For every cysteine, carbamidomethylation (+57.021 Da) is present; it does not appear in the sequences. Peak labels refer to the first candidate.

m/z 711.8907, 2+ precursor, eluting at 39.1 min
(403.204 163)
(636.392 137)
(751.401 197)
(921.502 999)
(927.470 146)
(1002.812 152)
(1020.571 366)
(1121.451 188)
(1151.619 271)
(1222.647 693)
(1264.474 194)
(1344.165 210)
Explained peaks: b4 (403.20) | y6 (751.40) | y8 (921.50) | y9 (1020.57) | y10 (1151.62) | y11 (1222.65)
Potential peptides:
* TVAMVGLDQFITK, 0.90
PTMs: none | Elemental formula: C64H107N15O19S | Calculated monoisotopic mass: 1421.7588 Da | Mass error: +5.6 ppm | Backbone bonds with an ion: 5 of 12

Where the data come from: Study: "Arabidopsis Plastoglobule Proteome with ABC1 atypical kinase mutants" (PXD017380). The origin of the sample is Arabidopsis thaliana. Sample details: strain: Col-0; time: 2.5 weeks growth; medium: soil, 16 hour photoperiod. enzyme=trypsin. Spectra were acquired on Q Exactive.